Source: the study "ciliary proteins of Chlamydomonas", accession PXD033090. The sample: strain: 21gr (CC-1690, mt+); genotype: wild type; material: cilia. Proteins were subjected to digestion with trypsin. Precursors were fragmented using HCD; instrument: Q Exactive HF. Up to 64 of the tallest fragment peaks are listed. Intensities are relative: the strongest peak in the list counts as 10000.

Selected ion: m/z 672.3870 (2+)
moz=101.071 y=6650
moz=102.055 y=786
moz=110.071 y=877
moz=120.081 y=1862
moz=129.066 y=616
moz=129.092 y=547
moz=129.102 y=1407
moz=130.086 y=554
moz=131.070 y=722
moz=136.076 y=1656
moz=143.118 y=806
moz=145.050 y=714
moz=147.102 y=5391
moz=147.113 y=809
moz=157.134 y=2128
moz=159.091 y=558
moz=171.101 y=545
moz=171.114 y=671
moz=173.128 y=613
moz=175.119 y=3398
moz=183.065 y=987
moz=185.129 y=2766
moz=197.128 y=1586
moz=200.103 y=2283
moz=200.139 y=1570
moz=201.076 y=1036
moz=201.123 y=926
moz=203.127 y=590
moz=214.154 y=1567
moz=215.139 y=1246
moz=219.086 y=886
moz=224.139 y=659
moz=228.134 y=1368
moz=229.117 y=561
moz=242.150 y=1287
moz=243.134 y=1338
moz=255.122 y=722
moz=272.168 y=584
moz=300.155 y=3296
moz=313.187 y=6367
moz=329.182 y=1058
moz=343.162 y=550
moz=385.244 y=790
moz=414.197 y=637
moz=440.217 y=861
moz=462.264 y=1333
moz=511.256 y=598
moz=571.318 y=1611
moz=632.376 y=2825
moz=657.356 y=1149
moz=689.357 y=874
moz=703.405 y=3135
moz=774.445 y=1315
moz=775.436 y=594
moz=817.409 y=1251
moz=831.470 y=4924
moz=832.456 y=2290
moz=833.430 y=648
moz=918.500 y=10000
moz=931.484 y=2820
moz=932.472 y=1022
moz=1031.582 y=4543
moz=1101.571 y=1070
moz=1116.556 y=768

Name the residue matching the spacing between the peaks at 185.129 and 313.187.
The residue mass of glutamine (Q) is 128.059, which matches the gap of 128.058.

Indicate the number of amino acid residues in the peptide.
Peptide length = 14 residues.

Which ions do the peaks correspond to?
175.119,y1
462.264,y4
632.376,y6
703.405,y7
774.445,y8
831.470,y9
918.500,y10
1031.582,y11
185.129,b2
313.187,b3
571.318,y12-H2O^2+
157.134,a2
129.066,internal GA
143.118,internal GL-CO
171.114,internal GL
173.128,internal LS-CO
200.103,internal AQ
201.123,internal LS
214.154,internal QL-CO
242.150,internal QL
329.182,internal QLS
101.071,imm(Q)

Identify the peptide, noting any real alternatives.
  LAQLSGAAGLSSLR, secure

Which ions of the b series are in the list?
b2 and b3.